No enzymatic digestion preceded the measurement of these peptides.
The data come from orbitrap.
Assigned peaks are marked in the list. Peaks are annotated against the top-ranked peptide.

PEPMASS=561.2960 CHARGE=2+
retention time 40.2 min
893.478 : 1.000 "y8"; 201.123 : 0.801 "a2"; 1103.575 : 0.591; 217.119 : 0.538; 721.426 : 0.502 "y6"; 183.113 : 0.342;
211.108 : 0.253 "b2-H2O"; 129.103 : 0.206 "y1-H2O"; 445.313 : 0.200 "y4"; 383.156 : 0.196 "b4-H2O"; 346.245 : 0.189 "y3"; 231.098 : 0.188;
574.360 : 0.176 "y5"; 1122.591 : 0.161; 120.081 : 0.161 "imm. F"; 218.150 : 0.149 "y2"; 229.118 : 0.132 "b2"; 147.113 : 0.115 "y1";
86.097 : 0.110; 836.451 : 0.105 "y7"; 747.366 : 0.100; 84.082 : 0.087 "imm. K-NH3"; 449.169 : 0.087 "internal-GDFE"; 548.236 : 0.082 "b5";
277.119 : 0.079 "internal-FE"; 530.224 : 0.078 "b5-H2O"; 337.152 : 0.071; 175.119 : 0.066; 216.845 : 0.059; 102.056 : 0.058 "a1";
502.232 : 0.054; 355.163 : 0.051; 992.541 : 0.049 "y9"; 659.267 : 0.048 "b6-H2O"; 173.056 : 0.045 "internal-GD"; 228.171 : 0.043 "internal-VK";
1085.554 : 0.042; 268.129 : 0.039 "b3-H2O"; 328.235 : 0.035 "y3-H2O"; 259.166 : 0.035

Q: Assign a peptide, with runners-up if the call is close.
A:
1. EVGDFEVKAK | 0.99